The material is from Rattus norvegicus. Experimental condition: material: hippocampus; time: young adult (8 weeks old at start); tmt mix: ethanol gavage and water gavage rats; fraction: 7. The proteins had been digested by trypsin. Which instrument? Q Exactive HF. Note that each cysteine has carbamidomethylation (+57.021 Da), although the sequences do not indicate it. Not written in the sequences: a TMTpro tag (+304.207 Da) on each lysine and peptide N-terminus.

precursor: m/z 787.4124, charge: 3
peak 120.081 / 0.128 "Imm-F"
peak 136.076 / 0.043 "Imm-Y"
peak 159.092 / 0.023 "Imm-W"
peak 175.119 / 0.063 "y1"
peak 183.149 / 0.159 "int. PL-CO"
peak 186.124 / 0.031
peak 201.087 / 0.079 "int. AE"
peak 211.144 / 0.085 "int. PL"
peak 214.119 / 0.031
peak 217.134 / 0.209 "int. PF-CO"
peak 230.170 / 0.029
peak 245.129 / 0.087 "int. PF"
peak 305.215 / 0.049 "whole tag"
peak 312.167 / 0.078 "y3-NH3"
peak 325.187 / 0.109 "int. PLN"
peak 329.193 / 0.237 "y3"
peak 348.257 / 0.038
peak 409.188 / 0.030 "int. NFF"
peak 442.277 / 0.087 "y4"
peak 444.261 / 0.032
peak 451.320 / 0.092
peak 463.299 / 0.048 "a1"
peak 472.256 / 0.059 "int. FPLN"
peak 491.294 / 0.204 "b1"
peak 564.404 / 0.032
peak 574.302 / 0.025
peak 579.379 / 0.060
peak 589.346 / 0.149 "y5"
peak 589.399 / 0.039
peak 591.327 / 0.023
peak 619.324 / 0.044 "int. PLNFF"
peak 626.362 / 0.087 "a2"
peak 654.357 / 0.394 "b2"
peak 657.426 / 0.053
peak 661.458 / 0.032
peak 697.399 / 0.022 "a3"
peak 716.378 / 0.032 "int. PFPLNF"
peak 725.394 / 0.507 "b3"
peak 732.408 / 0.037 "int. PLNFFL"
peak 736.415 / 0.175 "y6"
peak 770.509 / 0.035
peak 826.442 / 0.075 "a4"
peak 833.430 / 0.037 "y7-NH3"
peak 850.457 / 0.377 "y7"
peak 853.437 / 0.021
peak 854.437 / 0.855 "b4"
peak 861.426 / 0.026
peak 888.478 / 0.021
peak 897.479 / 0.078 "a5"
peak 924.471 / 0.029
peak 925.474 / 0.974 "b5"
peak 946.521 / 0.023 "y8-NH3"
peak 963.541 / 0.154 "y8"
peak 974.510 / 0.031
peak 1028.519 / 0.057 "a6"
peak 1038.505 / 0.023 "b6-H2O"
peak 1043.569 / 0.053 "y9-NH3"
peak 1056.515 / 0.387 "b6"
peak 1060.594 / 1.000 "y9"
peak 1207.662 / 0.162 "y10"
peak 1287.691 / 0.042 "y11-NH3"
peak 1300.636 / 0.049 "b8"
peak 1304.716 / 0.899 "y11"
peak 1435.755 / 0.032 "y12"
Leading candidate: WYAEAMPFPLNFFLPGR (high)
Mods: only the fixed ones
Molecular formula: C110[13C]7H163N23[15N]2O25S
Calculated monoisotopic mass: 2359.2148 Da
Precursor error: +0.2 ppm
Matched intensity: 93%
Backbone bonds with an ion: 15 of 16
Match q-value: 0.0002